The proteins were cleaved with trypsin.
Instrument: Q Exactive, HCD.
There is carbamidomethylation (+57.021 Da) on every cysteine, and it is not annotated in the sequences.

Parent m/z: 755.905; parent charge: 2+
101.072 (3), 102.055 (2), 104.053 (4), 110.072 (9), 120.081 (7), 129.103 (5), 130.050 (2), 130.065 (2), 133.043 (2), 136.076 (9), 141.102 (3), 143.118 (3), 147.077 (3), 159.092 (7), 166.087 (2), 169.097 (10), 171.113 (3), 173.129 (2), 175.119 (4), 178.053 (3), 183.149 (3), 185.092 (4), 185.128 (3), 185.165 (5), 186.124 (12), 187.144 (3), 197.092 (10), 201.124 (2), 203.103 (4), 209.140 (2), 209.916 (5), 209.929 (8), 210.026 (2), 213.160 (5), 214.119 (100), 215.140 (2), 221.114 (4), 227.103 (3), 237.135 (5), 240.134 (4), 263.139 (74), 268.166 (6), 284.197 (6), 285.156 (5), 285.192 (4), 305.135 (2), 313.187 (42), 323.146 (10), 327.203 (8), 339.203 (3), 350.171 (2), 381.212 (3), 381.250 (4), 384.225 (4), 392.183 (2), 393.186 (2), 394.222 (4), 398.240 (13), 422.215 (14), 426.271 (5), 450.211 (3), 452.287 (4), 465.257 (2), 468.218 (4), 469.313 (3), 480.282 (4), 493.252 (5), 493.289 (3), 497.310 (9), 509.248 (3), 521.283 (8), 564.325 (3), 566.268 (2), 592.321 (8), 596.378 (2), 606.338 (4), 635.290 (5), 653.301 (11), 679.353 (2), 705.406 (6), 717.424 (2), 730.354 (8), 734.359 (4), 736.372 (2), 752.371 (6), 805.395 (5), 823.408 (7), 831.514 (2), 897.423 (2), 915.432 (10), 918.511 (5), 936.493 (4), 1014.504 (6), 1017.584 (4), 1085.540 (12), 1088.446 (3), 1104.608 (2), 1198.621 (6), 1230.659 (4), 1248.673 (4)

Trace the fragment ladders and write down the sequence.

The neutral mass calculated from the precursor m/z 755.905 and charge 2+ is 1509.795 Da.

From the C-terminus, the y series, with water plus one proton (19.018) as its origin:
y1 166.087: +147.069 = F
y2 263.139: +97.052 = P
y3 350.171: +87.032 = S
y? 730.354: +380.183 = a stretch of undetermined residues
y? 915.432: +185.078 = maybe A + N, or G + Q; order not shown
y? 1014.504: +99.072 = V
y? 1085.540: +71.036 = A
y? 1198.621: +113.081 = L/I
Spacing between the final y ion and MH+: 312.18 = a stretch of undetermined residues

b ions read from the N-terminal end; the starting point is a proton (1.007):
b2 214.119: +213.112 = maybe G + R, or N + V; order not shown
b3 313.187: +99.068 = V
b4 426.271: +113.084 = L/I
b5 497.310: +71.039 = A
b6 596.378: +99.068 = V
b? 918.511: +322.133 = a stretch of undetermined residues
b? 1017.584: +99.073 = V
b? 1104.608: +87.024 = S
b? 1248.673: +144.065 = maybe G + S; order not shown
Last b ion to MH+ minus water: 244.12 = maybe F + P, or L/I + M; order not shown

The complement of y 730.354 lies 137.06 from b 918.511: H
The complement of y 350.171 lies 57.03 from b 1104.608: G

Reading, N- to C-terminus: <gap 213.112>VLAV<gap 185.078>HVSGSPF (unresolved stretches are given as masses). Leu and Ile weigh the same, so both are written L.

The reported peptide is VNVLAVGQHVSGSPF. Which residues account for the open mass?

VN accounts for the 213.112 gap (calc. 213.111).
GQ accounts for the 185.078 gap (calc. 185.080).
Calculated mass 1509.794 Da; observed 1509.795 Da.

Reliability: 0.99
Fragment assignments: y1 = 166.087, y2 = 263.139, y3 = 350.171, y7 = 730.354, y9 = 915.432, y10 = 1014.504, y11 = 1085.540, y12 = 1198.621, b2 = 214.119, b3 = 313.187, b4 = 426.271, b5 = 497.310, b6 = 596.378, b9 = 918.511, b10 = 1017.584, b11 = 1104.608, b13 = 1248.673, y9-H2O = 897.423, b2-NH3 = 197.092, b5-NH3 = 480.282, b13-H2O = 1230.659, a2 = 186.124, a3 = 285.192, a5 = 469.313, AV-CO internal = 143.118, AV internal = 171.113, SP internal = 185.092, LA internal = 185.128, VL-CO internal = 185.165, HV-CO internal = 209.140, VL internal = 213.160, HV internal = 237.135, VLA internal = 284.197, VGQ internal = 285.156, GQH internal = 323.146, NVL internal = 327.203, NVLA internal = 398.240, VGQH internal = 422.215, imm Q = 101.072, imm H = 110.072, imm F = 120.081